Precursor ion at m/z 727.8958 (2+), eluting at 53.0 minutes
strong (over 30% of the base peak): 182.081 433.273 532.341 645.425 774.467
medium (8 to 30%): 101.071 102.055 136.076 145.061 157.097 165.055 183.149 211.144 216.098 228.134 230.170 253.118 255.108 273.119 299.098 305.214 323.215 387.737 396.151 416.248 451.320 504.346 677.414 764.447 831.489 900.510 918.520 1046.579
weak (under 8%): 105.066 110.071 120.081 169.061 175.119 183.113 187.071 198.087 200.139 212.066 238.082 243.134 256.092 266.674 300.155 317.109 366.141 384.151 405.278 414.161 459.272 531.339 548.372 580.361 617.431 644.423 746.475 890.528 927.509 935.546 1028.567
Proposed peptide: (tmtpro)-QVLEGSQVGAY, 0.99
Elemental formula: C58[13C]7H104N14[15N]2O21
Monoisotopic mass: 1453.7737 Da
Intensity explained: 67%
Bonds covered: 9 of 10
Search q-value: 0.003
Source protein: Integrin alpha-3 (ITGA3, P26006)
Location: 296-306
Organism: Homo sapiens
Neutral mass: 1453.777 Da
Cleavage: one end was not made by the enzyme
Residues the ladder does not order: V8-G9
Fragment annotation: 101.07: Imm-Q, 102.06: Imm-E, 136.08: Imm-Y, 145.06: int GS, 157.10: int VG, 169.06: int EG-H2O, 182.08: y1, 187.07: int EG, 198.09: int SQ-H2O, 200.14: int QV-CO, 216.10: int SQ, 228.13: int QV, 243.13: int LE, 253.12: y2, 255.11: int GSQ-H2O, 273.12: int GSQ, 300.16: int LEG, 305.21: cleaved tag, 405.28: a1, 433.27: b1, 504.35: a2, 532.34: b2, 617.43: a3, 645.43: b3, 746.48: a4, 774.47: b4, 831.49: b5, 890.53: a6, 900.51: b6-H2O, 918.52: b6, 1028.57: b7-H2O, 1046.58: b7

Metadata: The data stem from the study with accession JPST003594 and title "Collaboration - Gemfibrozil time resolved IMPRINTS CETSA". Material from Homo sapiens was analysed. Sample conditions: strain: PC3; fraction: 5. Protease for the digest: trypsin. Precursors were fragmented using HCD; instrument: Q Exactive.